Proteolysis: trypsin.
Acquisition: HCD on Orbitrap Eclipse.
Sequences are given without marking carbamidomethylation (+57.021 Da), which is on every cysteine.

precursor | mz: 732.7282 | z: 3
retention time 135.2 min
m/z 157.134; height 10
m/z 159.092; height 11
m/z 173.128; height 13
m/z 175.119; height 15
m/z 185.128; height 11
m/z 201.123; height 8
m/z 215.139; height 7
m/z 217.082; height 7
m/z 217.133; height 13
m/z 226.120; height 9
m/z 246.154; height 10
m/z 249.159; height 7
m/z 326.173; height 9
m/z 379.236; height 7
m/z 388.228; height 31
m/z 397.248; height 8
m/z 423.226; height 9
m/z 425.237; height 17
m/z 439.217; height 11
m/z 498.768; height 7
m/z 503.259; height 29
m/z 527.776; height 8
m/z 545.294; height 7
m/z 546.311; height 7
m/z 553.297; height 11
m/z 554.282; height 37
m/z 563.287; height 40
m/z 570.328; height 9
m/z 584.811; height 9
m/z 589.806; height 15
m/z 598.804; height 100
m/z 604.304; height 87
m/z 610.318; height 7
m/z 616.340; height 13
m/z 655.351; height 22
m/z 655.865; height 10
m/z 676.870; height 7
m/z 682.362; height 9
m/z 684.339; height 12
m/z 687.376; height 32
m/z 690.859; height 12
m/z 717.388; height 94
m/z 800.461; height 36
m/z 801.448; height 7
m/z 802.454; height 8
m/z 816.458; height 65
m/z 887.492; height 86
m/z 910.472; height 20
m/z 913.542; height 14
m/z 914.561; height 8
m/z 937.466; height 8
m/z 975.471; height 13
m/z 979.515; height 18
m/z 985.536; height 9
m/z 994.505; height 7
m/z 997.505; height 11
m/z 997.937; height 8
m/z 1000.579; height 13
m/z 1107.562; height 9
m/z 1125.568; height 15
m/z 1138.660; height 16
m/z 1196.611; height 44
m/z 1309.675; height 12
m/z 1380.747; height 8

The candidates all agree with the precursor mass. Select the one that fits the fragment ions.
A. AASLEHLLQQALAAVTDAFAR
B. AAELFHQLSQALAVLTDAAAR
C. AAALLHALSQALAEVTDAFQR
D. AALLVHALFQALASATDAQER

B, that is, AAELFHQLSQALAVLTDAAAR. How many b and y ions does each candidate match? 3 for A, 19 for B, 1 for C and 2 for D.

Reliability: 99%
Assignments:
internal AL-CO	157.134
internal LS-CO	173.128
y1+	175.119
internal AL	185.128
internal LS	201.123
internal LT	215.139
internal TD	217.082
y2+	246.154
y4+	388.228
y5+	503.259
b10-H2O++	554.282
b10++	563.287
b11-H2O++	589.806
b11++	598.804
y6+	604.304
b12++	655.351
b13-NH3++	682.362
b13++	690.859
y7+	717.388
y8+	816.458
y9+	887.492
b8+	910.472
b9-H2O+	979.515
b9+	997.505
y10+	1000.579
b10-H2O+	1107.562
b10+	1125.568
b11+	1196.611
b12+	1309.675
b13+	1380.747